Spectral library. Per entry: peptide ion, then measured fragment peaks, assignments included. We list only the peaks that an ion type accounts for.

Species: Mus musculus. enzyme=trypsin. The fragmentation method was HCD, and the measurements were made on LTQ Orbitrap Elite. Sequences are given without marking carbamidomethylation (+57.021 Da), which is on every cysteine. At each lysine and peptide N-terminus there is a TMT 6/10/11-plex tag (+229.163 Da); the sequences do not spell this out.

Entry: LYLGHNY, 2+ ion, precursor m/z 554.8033
110.071 (Intensität 93) "imm(H)"
136.076 (Intensität 8) "imm(Y)"
167.093 (Intensität 6) "int. GH-CO"
182.081 (Intensität 4) "y1"
195.088 (Intensität 5) "int. GH"
230.170 (Intensität 25) "intact tag"
252.110 (Intensität 5) "int. HN"
279.098 (Intensität 5) "y2-NH3"
296.124 (Intensität 3) "y2"
309.130 (Intensität 1) "int. GHN"
315.259 (Intensität 11) "a1"
343.254 (Intensität 30) "b1"
407.245 (Intensität 5) "b5++"
416.156 (Intensität 2) "y3-NH3"
433.183 (Intensität 2) "y3"
455.752 (Intensität 2) "b6-NH3++"
464.267 (Intensität 3) "b6++"
478.323 (Intensität 9) "a2"
506.318 (Intensität 46) "b2"
591.407 (Intensität 8) "a3"
619.402 (Intensität 32) "b3"
648.430 (Intensität 2) "a4"
676.423 (Intensität 100) "b4"
785.486 (Intensität 5) "a5"
813.483 (Intensität 2) "b5"
Match probability: 0.98